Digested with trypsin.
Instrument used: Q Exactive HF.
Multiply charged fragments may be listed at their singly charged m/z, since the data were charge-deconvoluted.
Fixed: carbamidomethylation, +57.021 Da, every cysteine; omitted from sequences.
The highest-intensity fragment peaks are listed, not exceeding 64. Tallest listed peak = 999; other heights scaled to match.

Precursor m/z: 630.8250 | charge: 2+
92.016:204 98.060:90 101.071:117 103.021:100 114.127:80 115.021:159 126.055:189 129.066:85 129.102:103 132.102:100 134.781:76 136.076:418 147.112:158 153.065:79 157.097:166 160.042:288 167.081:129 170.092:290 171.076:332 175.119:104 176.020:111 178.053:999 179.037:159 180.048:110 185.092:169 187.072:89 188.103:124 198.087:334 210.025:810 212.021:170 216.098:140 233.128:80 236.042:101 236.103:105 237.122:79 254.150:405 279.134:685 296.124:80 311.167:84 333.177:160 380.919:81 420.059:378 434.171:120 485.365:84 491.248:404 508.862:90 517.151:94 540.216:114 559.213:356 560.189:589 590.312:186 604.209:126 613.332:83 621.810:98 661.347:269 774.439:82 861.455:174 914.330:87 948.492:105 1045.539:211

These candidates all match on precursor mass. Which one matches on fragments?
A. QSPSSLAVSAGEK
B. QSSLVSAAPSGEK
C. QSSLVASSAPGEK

A; QSPSSLAVSAGEK. In terms of matched b and y ions, the counts are 10 for A, 4 for B and 4 for C.

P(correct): 99%
Ions assigned:
491.248 y5
198.087 b2-18
661.347 y7
1045.539 y11
590.312 y6
861.455 y9
333.177 y3
147.112 y1
216.098 b2
188.103 a2
101.071 a1
948.492 y10
129.102 y1-18
621.810 precursor-18^2+
774.439 y8
296.124 b3-17